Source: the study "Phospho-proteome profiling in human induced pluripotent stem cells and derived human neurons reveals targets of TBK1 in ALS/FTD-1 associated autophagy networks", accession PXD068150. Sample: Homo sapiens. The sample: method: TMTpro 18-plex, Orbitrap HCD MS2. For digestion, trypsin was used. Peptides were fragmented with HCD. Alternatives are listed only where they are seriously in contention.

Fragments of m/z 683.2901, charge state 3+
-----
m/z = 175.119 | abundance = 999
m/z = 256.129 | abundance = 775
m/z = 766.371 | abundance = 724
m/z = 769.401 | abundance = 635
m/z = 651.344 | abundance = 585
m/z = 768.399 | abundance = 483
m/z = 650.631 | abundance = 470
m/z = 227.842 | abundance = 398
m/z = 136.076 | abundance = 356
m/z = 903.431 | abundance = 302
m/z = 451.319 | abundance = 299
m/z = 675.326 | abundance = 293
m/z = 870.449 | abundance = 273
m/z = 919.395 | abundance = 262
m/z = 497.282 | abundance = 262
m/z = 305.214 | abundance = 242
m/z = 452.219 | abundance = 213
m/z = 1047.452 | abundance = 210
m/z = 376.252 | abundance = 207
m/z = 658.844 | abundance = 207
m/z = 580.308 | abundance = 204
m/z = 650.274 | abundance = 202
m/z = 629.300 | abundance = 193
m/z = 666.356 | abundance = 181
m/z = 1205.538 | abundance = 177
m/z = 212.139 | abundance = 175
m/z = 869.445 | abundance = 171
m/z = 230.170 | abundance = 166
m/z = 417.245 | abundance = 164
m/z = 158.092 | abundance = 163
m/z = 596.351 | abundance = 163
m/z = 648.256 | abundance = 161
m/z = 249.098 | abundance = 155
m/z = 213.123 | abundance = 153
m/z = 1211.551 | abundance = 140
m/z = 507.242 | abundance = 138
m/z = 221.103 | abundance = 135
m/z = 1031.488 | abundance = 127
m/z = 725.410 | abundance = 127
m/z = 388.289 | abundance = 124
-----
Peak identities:
136.076  imm(Y)
158.092  y1-NH3
175.119  y1
305.214  intact tag
376.252  b1
417.245  y3
452.219  y7^2
507.242  y8-H2O^2
580.308  y4
650.274  b9-H3PO4^2
650.631  p-H3PO4^3
651.344  y5
675.326  b4-H3PO4
766.371  y6
903.431  y7
919.395  b6-H3PO4
1031.488  y8
1047.452  b7-H3PO4
Putative IDs: {"[TMTpro]-ADS[Phospho]DEDQHDAYLER": "99%"}
Modified residues: a TMTpro tag on the N-terminus and phosphorylation on S3 | Monoisotopic mass: 2046.8492 Da | Mass error: -0.4 ppm | Share of listed intensity explained: 51% | Protein match: FACT complex subunit SSRP1 (SSRP1, Q08945) | Protein positions: 442-455 | Precursor neutral mass: 2046.848 Da | Peptide ends: one end was not made by the enzyme